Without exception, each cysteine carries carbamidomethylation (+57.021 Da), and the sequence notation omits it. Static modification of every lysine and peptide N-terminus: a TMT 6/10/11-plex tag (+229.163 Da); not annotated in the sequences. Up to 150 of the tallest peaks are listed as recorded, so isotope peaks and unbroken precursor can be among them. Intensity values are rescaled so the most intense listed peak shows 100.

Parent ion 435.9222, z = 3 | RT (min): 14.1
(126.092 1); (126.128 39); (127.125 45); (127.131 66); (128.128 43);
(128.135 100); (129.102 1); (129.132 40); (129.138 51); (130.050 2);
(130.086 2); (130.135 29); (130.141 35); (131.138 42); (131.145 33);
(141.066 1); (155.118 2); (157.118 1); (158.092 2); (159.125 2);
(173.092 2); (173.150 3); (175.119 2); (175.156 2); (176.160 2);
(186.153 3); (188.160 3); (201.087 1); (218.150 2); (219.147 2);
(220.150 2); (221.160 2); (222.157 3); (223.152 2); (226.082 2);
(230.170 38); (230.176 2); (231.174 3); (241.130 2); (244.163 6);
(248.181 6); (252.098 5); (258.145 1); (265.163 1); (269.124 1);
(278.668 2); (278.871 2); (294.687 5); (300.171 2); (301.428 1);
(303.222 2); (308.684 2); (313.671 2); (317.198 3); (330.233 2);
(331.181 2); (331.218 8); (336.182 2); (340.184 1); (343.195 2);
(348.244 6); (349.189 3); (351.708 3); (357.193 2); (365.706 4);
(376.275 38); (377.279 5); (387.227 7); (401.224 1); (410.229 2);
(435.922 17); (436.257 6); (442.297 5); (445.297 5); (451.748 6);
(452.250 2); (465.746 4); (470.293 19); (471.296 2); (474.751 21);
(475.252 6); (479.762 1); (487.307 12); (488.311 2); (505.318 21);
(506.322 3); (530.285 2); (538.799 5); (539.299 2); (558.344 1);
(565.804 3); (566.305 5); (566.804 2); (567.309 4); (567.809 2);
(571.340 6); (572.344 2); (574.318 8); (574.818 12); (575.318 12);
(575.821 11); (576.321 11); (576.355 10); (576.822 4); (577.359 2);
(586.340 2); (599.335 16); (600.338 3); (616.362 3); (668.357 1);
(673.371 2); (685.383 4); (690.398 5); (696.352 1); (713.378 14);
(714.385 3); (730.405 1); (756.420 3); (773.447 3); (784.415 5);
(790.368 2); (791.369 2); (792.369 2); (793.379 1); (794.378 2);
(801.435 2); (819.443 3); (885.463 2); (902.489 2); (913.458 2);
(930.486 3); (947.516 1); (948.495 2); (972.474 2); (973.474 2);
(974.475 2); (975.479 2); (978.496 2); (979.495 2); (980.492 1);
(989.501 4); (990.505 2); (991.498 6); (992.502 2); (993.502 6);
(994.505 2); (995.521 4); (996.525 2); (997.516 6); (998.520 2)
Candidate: TRENAEK [0.99]
Modified residues: only the fixed ones
Theoretical neutral mass: 1304.7454 Da
Matched intensity: 71%
Cleavages seen: 6 of 6
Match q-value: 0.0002
From protein: Ketimine reductase mu-crystallin (Crym, O54983)
Residues: 169-175
Protein's organism: Mus musculus
Order not shown by the fragments: none
Fragment annotation: 128.135 -> tag reporter | 127.131 -> tag reporter | 129.138 -> tag reporter | 127.125 -> tag reporter | 128.128 -> tag reporter | 131.138 -> tag reporter | 129.132 -> tag reporter | 126.128 -> tag reporter | 376.275 -> y1+ | 230.170 -> intact tag | 130.141 -> tag reporter | 131.145 -> tag reporter | 130.135 -> tag reporter | 505.318 -> y2+ | 470.293 -> b2-NH3+ | 435.922 -> precursor+++ | 599.335 -> b3-NH3+ | 713.378 -> b4-NH3+ | 487.307 -> y2-H2O+ | 576.355 -> y3+ | 331.218 -> b1+ | 436.257 -> precursor+++ isotope | 244.163 -> b2++ | 690.398 -> y4+ | 377.279 -> y1+ isotope | 784.415 -> b5-NH3+ | 465.746 -> b6++ | 365.706 -> b4++ | 819.443 -> y5+ | 600.338 -> b3-NH3+ isotope | 231.174 -> intact tag isotope | 506.322 -> y2+ isotope | 714.385 -> b4-NH3+ isotope | 616.362 -> b3+ | 773.447 -> a5+ | 930.486 -> b6+ | 308.684 -> b3++ | 902.489 -> a6+ | 303.222 -> a1+ | 471.296 -> b2-NH3+ isotope | 913.458 -> b6-NH3+ | 801.435 -> b5+ | 577.359 -> y3+ isotope | 488.311 -> y2-H2O+ isotope | 357.193 -> b4-NH3++ | 300.171 -> b3-NH3++ | 673.371 -> y4-NH3+ | 401.224 -> b5++ | 479.762 -> y6-NH3++ | 730.405 -> b4+ | 558.344 -> y3-H2O+

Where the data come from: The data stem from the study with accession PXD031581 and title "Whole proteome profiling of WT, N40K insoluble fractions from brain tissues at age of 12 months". The material is from Mus musculus. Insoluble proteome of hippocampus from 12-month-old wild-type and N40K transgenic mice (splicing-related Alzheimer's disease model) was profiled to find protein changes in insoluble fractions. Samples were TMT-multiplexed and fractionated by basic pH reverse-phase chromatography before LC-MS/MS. Sample conditions: run type: fraction series; material: hippocampus; time: 12 months of age; extract: RIPA-insoluble fraction (8 M urea, 2% SDS); tmt mix: wild type and N40K transgenic; fraction: 30. enzyme=trypsin. Fragmentation: HCD; instrument: Q Exactive HF.